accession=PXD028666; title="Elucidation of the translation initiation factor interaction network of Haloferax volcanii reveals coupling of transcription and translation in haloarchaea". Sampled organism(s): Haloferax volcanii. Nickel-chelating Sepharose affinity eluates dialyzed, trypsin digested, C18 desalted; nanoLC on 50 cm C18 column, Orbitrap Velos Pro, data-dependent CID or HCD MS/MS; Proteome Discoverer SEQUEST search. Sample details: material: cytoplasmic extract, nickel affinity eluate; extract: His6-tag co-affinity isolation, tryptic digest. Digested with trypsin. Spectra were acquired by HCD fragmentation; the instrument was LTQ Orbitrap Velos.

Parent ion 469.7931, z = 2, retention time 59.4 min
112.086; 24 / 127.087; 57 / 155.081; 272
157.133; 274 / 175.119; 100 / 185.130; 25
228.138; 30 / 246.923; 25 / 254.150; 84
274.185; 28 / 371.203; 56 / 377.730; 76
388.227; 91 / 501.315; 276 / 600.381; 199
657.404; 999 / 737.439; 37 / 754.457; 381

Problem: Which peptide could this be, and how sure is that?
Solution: AIPGVINVR
Match probability: 99%

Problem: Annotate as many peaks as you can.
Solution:
657.404  y6
754.457  y7
501.315  y4
157.133  a2
155.081  PG internal
600.381  y5
175.119  y1
388.227  y3
254.150  PGV internal
377.730  y7++
127.087  PG-CO internal
371.203  y3-NH3
737.439  y7-NH3
274.185  y2
185.130  b2
112.086  Imm-R-NH3

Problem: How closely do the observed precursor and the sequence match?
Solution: The deviation from the calculated m/z of 469.7927 is +0.8 ppm.

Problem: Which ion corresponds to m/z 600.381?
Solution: m/z 600.381 is assigned as y5, that is, the last 5 residues (VINVR), charge 1+.